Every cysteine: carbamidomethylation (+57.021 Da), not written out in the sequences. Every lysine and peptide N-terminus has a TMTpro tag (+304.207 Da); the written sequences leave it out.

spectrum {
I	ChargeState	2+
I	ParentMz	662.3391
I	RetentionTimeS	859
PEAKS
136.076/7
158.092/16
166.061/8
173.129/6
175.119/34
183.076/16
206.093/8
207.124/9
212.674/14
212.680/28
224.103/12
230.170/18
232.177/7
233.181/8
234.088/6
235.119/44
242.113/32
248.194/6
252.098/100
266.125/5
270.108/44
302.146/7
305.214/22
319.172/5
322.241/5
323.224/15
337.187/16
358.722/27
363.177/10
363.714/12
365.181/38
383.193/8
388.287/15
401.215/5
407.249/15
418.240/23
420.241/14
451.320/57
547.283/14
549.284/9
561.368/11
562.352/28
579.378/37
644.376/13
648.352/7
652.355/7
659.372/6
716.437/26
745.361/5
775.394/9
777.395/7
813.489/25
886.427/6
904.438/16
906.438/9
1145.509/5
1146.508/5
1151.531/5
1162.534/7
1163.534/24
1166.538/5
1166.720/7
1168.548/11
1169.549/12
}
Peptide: DEVEEVGSR (confidence 99%)
PTMs: only the fixed ones; Formula: C48[13C]7H91N13[15N]2O22; Monoisotopic mass: 1322.6639 Da; Bond coverage: 7 of 8; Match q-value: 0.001; Protein's organism: Rattus norvegicus; Precursor neutral mass: 1322.664 Da; Order not shown by the fragments: G7-S8
Peak annotations:
- 175.119: y1
- 418.240: y4
- 305.214: whole tag
- 904.438: y8
- 158.092: y1-NH3
- 547.283: y5
- 420.241: b1
- 549.284: b2
- 906.438: b5
- 775.394: y7
- 648.352: b3
- 777.395: b4
- 302.146: y3-NH3
- 886.427: y8-H2O
- 401.215: y4-NH3
- 319.172: y3

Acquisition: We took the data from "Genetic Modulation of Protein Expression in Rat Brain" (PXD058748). Species sampled: Rattus norvegicus. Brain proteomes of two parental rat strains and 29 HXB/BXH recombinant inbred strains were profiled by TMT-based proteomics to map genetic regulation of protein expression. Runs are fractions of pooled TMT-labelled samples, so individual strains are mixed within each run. The sample: material: whole brain. Protease for the digest: trypsin. Recorded with HCD fragmentation (instrument: Orbitrap Fusion).